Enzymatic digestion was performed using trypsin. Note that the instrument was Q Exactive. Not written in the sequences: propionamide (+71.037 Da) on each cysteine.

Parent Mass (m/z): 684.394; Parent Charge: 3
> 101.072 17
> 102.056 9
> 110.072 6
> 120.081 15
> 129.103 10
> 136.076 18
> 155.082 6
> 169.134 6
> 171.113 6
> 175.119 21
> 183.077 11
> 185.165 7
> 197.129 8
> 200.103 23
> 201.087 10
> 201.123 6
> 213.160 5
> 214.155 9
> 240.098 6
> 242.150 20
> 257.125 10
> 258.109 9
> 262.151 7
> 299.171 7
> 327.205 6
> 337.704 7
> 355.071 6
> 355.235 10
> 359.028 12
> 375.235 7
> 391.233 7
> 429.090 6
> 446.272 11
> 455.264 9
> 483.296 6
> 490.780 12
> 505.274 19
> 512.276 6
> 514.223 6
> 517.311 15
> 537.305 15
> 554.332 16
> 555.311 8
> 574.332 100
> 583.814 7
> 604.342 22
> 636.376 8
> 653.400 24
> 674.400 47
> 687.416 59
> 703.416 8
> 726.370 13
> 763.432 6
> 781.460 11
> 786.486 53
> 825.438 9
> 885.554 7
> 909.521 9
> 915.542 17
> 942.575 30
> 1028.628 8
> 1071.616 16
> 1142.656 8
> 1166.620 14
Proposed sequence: QLIQAVQQAEGVVLGAALSR - 0.99
Mods: none | Intensity explained: 66% | Cleavages seen: 18 of 19 | Neutral mass: 2050.160 Da | Residues the ladder does not order: Q1-L2
Annotated peaks:
a1 101.072
imm. E 102.056
int. AV 171.113
y1 175.119
int. AE-H2O 183.077
int. VL-CO 185.165
int. QA 200.103
int. AE 201.087
int. LS 201.123
int. VL 213.160
a2 214.155
int. AEG-H2O 240.098
b2 242.150
int. QQ 257.125
int. AEG 258.109
y2 262.151
int. QAV 299.171
b3 355.235
y3 375.235
y4 446.272
b4 483.296
y5 517.311
b5-NH3 537.305
b5 554.332
y6 574.332
b6-NH3 636.376
b6 653.400
y7 687.416
b7 781.460
y8 786.486
y9 885.554
b8 909.521
y10 942.575
y11 1071.616
y12 1142.656
b11 1166.620